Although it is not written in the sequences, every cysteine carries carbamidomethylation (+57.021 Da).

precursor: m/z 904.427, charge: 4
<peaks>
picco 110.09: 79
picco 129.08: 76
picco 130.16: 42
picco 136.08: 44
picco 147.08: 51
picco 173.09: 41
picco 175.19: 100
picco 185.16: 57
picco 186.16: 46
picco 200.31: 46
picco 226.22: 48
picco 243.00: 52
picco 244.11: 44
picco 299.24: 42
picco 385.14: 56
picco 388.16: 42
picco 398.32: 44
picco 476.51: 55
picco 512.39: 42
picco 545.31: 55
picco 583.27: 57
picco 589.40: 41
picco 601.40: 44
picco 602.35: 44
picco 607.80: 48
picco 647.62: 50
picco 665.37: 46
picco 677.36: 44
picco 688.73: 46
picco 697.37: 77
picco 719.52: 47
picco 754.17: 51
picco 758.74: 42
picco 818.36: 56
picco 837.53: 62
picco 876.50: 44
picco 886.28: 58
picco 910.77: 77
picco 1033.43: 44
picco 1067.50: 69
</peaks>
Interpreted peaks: {"175.19": "y1", "545.31": "y4", "837.53": "y6", "1067.50": "y8", "886.28": "b8", "583.27": "b11^2", "697.37": "b13^2", "818.36": "b15^2", "607.80": "b17^3", "910.77": "b17^2 or y24^3", "110.09": "immonium H", "136.08": "immonium Y"}
Peptide candidates: {"DKHM(+15.99)TADAAAHEVIEGQATALEELDDEYLKER": 0.99}
Mods: oxidation on M4
Molecular formula: C152H240N42O58S
Theoretical neutral mass: 3613.6842 Da
Explained intensity: 37%
Bond coverage: 9 of 31
Measured neutral mass: 3613.679 Da
Order taken from the database: D1-A8, A9-H11, E12-V13, I14-E15, G16-Q17, A18-L24, E27-Y28, L29-E31

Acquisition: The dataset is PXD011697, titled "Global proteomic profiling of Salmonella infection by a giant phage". Experimental condition: organism: Salmonella enterica serovar Typhimurium; material: cells; medium: M9CA medium with glucose. The proteins underwent trypsin digestion. MS used: Orbitrap Fusion Lumos. Fragments were measured at unit resolution, so match them within 0.5 m/z.